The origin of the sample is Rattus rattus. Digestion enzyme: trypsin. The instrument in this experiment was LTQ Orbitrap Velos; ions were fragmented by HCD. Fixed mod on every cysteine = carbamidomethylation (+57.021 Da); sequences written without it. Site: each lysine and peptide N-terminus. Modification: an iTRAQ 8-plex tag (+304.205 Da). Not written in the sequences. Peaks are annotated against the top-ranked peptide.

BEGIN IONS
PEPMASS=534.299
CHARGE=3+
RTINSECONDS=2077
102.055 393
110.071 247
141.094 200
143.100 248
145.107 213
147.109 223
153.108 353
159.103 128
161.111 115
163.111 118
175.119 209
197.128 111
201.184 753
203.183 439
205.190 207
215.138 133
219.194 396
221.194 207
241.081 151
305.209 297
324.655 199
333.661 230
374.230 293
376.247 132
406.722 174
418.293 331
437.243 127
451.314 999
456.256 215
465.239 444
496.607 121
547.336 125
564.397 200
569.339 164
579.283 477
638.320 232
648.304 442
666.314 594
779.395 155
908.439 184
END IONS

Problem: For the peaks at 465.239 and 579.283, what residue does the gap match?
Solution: The gap amounts to 114.044; the matching residue is asparagine (N) at residue mass 114.043.

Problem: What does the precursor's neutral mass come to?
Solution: It comes to 1599.875 Da, via (m/z − 1.00728) × 3.

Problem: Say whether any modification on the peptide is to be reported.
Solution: None to report.

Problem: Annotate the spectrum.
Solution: 451.314 -> y1, 666.314 -> b3, 579.283 -> b2, 465.239 -> b1, 648.304 -> b3-H2O, 102.055 -> Imm-E, 305.209 -> tag ion, 638.320 -> a3, 564.397 -> y2, 908.439 -> b5, 779.395 -> b4, 437.243 -> a1

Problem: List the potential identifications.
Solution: CNSLEEIK
Certainty: near certain, 99%

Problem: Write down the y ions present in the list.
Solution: y1 and y2.

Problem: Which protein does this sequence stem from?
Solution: Spectrin alpha chain, non-erythrocytic 1 (Sptan1, P16086, Rattus norvegicus), residues 2120 to 2127 (not unique: other genes encoding it, 2).